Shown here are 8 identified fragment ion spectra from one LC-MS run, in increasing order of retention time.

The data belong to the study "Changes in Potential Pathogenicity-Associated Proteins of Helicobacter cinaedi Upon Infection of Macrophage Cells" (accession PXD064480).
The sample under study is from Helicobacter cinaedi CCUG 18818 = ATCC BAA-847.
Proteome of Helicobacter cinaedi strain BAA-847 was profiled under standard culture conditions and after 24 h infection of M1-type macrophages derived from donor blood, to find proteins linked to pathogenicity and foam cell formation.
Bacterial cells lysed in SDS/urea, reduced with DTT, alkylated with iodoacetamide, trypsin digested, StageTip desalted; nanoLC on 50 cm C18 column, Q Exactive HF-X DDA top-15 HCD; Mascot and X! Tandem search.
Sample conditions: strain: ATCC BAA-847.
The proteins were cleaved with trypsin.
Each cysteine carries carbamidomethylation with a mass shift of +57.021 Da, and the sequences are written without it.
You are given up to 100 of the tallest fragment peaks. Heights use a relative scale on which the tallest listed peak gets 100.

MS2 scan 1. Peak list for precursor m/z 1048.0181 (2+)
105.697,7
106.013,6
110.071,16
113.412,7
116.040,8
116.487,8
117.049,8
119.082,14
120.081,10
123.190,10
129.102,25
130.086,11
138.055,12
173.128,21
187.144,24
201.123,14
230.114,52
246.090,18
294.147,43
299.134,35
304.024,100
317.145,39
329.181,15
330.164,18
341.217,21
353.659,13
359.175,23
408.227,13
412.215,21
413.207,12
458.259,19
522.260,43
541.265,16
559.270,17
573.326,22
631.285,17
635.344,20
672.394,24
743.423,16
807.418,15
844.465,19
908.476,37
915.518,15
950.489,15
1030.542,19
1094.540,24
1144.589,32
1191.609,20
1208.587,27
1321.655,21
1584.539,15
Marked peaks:
294.15 y2
522.26 y4
635.34 y5
807.42 y7
908.48 y8
1094.54 y10
1208.59 y11
1321.66 y12
230.11 b2
317.15 b3
559.27 b5
129.10 y1-H2O
130.09 y1-NH3
458.26 y4-CH4SO
672.39 y6-CH4SO
915.52 y9-CH4SO
1030.54 y10-CH4SO
1144.59 y11-CH4SO
299.13 b3-H2O
412.22 b4-H2O
413.21 b4-NH3
541.27 b5-H2O
173.13 internal SL-CO
201.12 internal SL
329.18 internal QSL
330.16 internal SLE
Candidates:
1. TQSLESQLNN(+0.98)ATATIDIM(+15.99)K 90%
2. TQSLESQLN(+0.98)NATATIDIM(+15.99)K 5%
Localization is not certain.
Modifications: deamidation on N10 and oxidation on M18
Matched intensity: 59%
Bond coverage: 11 of 18

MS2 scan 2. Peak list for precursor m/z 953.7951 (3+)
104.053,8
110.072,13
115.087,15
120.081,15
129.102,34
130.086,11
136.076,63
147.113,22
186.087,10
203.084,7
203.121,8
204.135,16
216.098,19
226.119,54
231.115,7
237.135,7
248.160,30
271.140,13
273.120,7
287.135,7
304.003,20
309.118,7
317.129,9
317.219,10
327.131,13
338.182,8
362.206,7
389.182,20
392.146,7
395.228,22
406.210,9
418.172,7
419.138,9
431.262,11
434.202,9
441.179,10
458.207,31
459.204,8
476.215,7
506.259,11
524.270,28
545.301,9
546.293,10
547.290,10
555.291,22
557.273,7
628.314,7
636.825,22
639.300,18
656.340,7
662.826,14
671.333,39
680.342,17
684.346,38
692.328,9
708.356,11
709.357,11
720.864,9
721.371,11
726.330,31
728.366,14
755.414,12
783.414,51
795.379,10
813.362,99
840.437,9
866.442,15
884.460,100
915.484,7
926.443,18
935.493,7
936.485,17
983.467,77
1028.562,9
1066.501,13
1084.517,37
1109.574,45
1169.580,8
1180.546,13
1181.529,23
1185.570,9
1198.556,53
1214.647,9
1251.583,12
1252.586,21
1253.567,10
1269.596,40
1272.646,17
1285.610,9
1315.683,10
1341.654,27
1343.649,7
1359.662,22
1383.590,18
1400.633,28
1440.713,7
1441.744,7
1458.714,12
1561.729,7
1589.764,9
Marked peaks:
147.11 y1
248.16 y2
395.23 y3
524.27 y4
639.30 y5
726.33 y6
813.36 y7
926.44 y8
983.47 y9
1084.52 y10
1198.56 y11
1269.60 y12
1400.63 y13
271.14 b3
434.20 b4
547.29 b5
684.35 b6
783.41 b7
884.46 b8
1109.57 b10
555.29 b10^2
1272.65 b11
636.83 b11^2
1359.66 b12
680.34 b12^2
1589.76 b14
130.09 y1-NH3
506.26 y4-H2O
1066.50 y10-H2O
1180.55 y11-H2O
1181.53 y11-NH3
1251.58 y12-H2O
1383.59 y13-NH3
1285.61 y23-H2O^2
866.44 b8-H2O
628.31 b11-NH3^2
1341.65 b12-H2O
671.33 b12-H2O^2
1440.71 b13-H2O
720.86 b13-H2O^2
129.10 a2
406.21 a4
755.41 a7
186.09 internal AN
203.08 internal MA
203.12 internal VM-CO
216.10 internal NT
226.12 internal PQ
231.12 internal VM
237.14 internal HV
273.12 internal NTG
287.14 internal ANT
317.13 internal MAN
338.18 internal HVT
389.18 internal PQY
392.15 internal DEF
418.17 internal MANT
419.14 internal SSDE
476.22 internal PQYS
104.05 Imm-M
110.07 Imm-H
120.08 Imm-F
136.08 Imm-Y
721.37 b13-H2O^2 M+1
1252.59 y12-H2O M+1
Candidates:
1. GVNYLHVTPQYSVMANTGISSDEFTK at M+1 99%
Modifications: none
Matched intensity: 79%
Bond coverage: 22 of 25

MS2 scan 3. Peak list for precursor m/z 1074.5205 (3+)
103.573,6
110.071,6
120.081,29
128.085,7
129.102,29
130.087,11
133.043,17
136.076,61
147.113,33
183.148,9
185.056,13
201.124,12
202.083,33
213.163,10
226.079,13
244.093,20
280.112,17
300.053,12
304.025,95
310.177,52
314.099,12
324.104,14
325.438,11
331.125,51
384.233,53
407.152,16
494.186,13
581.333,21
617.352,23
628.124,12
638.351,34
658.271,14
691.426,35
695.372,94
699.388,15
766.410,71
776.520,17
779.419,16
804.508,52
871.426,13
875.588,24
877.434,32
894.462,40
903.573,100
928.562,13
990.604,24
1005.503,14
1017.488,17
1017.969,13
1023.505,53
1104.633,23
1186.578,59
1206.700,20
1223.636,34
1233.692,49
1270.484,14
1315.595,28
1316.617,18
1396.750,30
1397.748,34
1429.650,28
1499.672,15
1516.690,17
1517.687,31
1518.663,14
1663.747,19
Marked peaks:
147.11 y1
310.18 y2
581.33 y5
638.35 y6
695.37 y7
766.41 y8
894.46 y9
1023.51 y10
1186.58 y11
1315.60 y12
1429.65 y13
1516.69 y14
1663.75 y15
384.23 b3
691.43 b6
804.51 b7
903.57 b8
990.60 b9
1104.63 b10
1233.69 b11
617.35 b11^2
1396.75 b12
1017.49 b17^2
129.10 y1-H2O
130.09 y1-NH3
877.43 y9-NH3
1005.50 y10-H2O
1499.67 y14-NH3
202.08 internal SN
226.08 internal NE-H2O
244.09 internal NE
331.13 internal SNE
494.19 internal SNEY
120.08 Imm-F
133.04 Imm-C(cam)
136.08 Imm-Y
1397.75 b12 M+1
1517.69 y14 M+1
Candidates:
1. LNRPPLLVSNEYCFSNEYEQAGGGTLYK at M+2 99%
Modifications: only the fixed ones
Matched intensity: 74%
Bond coverage: 21 of 27

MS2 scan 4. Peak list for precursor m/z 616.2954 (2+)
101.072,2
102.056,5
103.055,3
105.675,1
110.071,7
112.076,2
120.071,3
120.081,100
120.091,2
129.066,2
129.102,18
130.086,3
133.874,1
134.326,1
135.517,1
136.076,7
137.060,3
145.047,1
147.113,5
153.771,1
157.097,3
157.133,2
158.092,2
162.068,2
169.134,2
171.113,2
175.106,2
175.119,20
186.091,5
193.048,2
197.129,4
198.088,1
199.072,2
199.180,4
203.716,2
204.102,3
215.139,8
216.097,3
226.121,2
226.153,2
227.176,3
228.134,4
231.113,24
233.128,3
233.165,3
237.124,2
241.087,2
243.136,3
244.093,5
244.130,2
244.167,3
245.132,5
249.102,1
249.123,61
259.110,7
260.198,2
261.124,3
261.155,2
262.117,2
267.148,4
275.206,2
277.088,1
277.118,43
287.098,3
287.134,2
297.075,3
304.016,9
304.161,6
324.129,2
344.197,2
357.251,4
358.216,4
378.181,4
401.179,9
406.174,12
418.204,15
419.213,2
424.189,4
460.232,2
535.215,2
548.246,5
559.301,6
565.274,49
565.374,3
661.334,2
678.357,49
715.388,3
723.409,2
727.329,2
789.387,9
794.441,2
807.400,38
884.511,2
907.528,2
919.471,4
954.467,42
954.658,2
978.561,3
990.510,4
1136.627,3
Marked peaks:
175.12 y1
304.16 y2
418.20 y3
565.27 y4
678.36 y5
807.40 y6
954.47 y7
277.12 b2
424.19 b3
158.09 y1-NH3
287.13 y2-NH3
401.18 y3-NH3
548.25 y4-NH3
661.33 y5-NH3
789.39 y6-H2O
259.11 b2-H2O
406.17 b3-H2O
535.22 b4-H2O
102.06 a1
249.12 a2
215.14 internal EI-CO
216.10 internal NE-CO
243.14 internal EI
244.09 internal NE
262.12 internal FN
120.08 Imm-F
Candidates:
1. EFFEIFNER at M+1 99%
Modifications: none
Matched intensity: 68%
Bond coverage: 7 of 8

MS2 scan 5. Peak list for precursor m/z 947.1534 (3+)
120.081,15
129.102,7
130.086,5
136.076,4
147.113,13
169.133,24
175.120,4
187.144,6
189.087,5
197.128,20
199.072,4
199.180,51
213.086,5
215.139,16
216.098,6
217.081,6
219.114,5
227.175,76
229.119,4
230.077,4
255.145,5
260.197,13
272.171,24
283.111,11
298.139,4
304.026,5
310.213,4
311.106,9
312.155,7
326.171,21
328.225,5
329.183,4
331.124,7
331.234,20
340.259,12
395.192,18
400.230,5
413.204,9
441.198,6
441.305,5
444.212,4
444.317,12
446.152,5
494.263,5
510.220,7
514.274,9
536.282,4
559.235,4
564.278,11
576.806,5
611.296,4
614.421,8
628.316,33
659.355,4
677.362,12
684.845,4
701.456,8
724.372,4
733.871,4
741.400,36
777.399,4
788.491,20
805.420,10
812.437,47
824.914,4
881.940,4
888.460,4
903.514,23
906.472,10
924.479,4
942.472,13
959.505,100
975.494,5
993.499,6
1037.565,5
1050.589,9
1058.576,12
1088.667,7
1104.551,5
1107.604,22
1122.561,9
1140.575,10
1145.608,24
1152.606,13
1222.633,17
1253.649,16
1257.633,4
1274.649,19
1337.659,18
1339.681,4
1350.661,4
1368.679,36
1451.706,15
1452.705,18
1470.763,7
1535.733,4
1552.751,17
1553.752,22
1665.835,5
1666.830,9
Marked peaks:
175.12 y1
272.17 y2
400.23 y3
514.27 y4
628.32 y5
741.40 y6
812.44 y7
959.51 y8
1058.58 y9
1145.61 y10
1274.65 y11
1470.76 y13
217.08 b2
564.28 b5
677.36 b6
805.42 b7
906.47 b8
993.50 b9
1140.58 b10
1253.65 b11
1368.68 b12
684.85 b12^2
255.15 y2-NH3
724.37 y6-NH3
942.47 y8-NH3
199.07 b2-H2O
659.36 b6-H2O
888.46 b8-H2O
975.49 b9-H2O
1122.56 b10-H2O
1350.66 b12-H2O
881.94 b16-H2O^2
189.09 a2
536.28 a5
169.13 internal PV-CO
197.13 internal PV
213.09 internal DP
219.11 internal FA
229.12 internal ID
312.16 internal DPV
326.17 internal IDP
413.20 internal PVES
441.20 internal DPVE
120.08 Imm-F
Candidates:
1. SEPIHIQTSFIDPVESVFAINNQPR at M+1 99%
Modifications: none
Matched intensity: 50%
Bond coverage: 20 of 24

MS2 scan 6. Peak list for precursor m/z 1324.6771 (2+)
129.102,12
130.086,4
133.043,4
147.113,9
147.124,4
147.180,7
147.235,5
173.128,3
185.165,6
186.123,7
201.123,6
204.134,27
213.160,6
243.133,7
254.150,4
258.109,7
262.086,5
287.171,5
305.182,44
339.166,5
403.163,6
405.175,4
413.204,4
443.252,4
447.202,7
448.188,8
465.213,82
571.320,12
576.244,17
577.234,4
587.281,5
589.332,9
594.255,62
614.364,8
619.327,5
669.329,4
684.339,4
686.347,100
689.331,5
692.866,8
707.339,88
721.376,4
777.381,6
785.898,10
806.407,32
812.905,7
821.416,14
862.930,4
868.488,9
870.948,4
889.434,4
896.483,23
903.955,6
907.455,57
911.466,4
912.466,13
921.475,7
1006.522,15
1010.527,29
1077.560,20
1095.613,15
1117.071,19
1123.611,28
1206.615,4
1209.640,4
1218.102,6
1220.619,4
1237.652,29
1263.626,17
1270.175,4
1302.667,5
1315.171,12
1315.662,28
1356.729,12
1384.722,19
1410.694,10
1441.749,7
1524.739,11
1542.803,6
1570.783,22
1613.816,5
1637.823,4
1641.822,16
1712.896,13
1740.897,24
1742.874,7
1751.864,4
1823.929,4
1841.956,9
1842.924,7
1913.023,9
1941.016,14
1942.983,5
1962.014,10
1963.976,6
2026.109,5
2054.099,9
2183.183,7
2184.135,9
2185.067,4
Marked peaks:
147.11 y1
204.13 y2
305.18 y3
465.21 y4
594.26 y5
707.34 y6
806.41 y7
907.46 y8
1006.52 y9
1077.56 y10
1206.62 y11
1263.63 y12
1410.69 y13
1524.74 y14
1637.82 y15
1751.86 y16
1962.01 y18
1117.07 y20^2
1218.10 y22^2
213.16 b2
571.32 b5
686.35 b6
896.48 b8
1010.53 b9
1123.61 b10
1237.65 b11
1384.72 b12
692.87 b12^2
1441.75 b13
721.38 b13^2
1570.78 b14
785.90 b14^2
1641.82 b15
821.42 b15^2
1740.90 b16
870.95 b16^2
1841.96 b17
921.48 b17^2
1941.02 b18
2054.10 b19
129.10 y1-H2O
130.09 y1-NH3
186.12 y2-H2O
287.17 y3-H2O
447.20 y4-H2O
448.19 y4-NH3
576.24 y5-H2O
577.23 y5-NH3
689.33 y6-H2O
1220.62 b11-NH3
777.38 b14-NH3^2
812.91 b15-NH3^2
1823.93 b17-H2O
912.47 b17-H2O^2
185.17 a2
868.49 a8
1095.61 a10
1356.73 a12
1712.90 a16
1913.02 a18
2026.11 a19
1315.17 p-H2O^2
1315.66 p-NH3^2
173.13 internal LS-CO
201.12 internal LS
243.13 internal LE
258.11 internal GEA
262.09 internal CT
403.16 internal LEC
405.18 internal FGEA
443.25 internal TVLE
133.04 Imm-C(cam)
Candidates:
1. VLSDRDPLNLNFGEAVTVLECTGK at M+1 99%
Modifications: only the fixed ones
Matched intensity: 89%
Bond coverage: 20 of 23

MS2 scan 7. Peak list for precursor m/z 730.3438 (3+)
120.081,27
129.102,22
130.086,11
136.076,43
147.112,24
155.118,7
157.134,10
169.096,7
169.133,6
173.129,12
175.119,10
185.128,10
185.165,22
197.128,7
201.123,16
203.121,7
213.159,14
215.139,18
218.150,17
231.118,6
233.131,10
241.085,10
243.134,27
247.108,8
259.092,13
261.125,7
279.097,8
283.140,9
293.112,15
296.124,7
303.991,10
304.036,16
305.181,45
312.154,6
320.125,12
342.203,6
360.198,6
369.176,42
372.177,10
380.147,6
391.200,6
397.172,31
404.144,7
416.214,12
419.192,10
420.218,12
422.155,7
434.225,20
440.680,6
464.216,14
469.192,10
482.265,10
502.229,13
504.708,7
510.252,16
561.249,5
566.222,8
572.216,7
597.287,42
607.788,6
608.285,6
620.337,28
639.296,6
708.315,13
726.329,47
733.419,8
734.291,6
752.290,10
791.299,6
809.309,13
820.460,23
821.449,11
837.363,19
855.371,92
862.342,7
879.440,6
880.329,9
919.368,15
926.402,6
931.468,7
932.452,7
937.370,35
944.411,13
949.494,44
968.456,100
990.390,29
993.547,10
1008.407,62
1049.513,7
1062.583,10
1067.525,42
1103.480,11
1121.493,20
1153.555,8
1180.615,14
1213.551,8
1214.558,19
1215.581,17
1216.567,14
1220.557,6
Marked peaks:
147.11 y1
218.15 y2
305.18 y3
434.23 y4
597.29 y5
726.33 y6
855.37 y7
968.46 y8
1067.53 y9
1180.62 y10
320.13 b3
419.19 b4
566.22 b5
752.29 b7
809.31 b8
937.37 b10
1008.41 b11
1121.49 b12
1220.56 b13
129.10 y1-H2O
130.09 y1-NH3
201.12 y2-NH3
416.21 y4-H2O
708.32 y6-H2O
837.36 y7-H2O
1049.51 y9-H2O
502.23 b5-CH4SO
791.30 b8-H2O
862.34 b9-H2O
919.37 b10-H2O
944.41 b11-CH4SO
990.39 b11-H2O
1103.48 b12-H2O
391.20 a4
157.13 internal AL-CO
185.13 internal AL
185.17 internal LV-CO
213.16 internal LV
215.14 internal LE-CO
243.13 internal LE
259.09 internal EE
293.11 internal EY
342.20 internal VLE
372.18 internal LEE
380.15 internal YES
404.14 internal EEY-H2O
422.16 internal EEY
120.08 Imm-F
136.08 Imm-Y
Candidates:
1. N(+0.98)GFVM(+15.99)GEGAGALVLEEYESAK at M+1 90%
Modifications: deamidation on N1 and oxidation on M5
Matched intensity: 64%
Bond coverage: 16 of 20

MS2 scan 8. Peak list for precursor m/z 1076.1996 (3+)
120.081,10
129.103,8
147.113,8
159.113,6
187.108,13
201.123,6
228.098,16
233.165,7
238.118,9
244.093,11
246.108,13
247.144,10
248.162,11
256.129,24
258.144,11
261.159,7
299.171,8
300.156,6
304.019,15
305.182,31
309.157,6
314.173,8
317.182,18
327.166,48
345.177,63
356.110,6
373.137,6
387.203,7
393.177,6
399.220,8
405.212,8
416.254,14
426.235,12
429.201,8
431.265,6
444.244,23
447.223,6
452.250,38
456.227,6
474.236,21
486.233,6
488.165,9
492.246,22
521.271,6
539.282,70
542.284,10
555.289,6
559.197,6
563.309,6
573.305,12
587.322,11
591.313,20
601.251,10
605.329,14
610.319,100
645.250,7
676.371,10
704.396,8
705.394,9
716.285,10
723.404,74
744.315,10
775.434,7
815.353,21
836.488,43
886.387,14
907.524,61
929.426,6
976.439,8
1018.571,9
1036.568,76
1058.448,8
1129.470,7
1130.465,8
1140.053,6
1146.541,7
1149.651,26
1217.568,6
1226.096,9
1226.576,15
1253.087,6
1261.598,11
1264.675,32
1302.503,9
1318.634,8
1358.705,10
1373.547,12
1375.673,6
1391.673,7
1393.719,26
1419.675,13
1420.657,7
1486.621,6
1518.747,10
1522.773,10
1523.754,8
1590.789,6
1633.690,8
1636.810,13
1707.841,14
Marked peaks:
147.11 y1
248.16 y2
305.18 y3
452.25 y4
539.28 y5
610.32 y6
723.40 y7
836.49 y8
907.52 y9
1036.57 y10
1149.65 y11
1264.68 y12
1393.72 y13
1522.77 y14
1636.81 y15
1707.84 y16
1140.05 y21^2
1261.60 y24^2
1391.67 y26^2
187.11 b2
345.18 b4
444.24 b5
591.31 b6
704.40 b7
775.43 b8
1419.68 b14
1518.75 b15
129.10 y1-H2O
521.27 y5-H2O
705.39 y7-H2O
1217.57 y23-NH3^2
1253.09 y24-NH3^2
256.13 b3-H2O
327.17 b4-H2O
426.24 b5-H2O
573.31 b6-H2O
159.11 a2
317.18 a4
416.25 a5
228.10 internal SSA-H2O
233.17 internal FI-CO
244.09 internal NE
246.11 internal SSA
247.14 internal VF
258.14 internal SAV
261.16 internal FI
314.17 internal IEA
373.14 internal NEE
393.18 internal SFGT
405.21 internal SAVF
429.20 internal DIEA
431.27 internal AVFI
488.17 internal NEED
120.08 Imm-F
Candidates:
1. VSSAVFIAGDNKDDVANEEDIEALIASFGTK at M+1 99%
Modifications: none
Matched intensity: 73%
Bond coverage: 24 of 30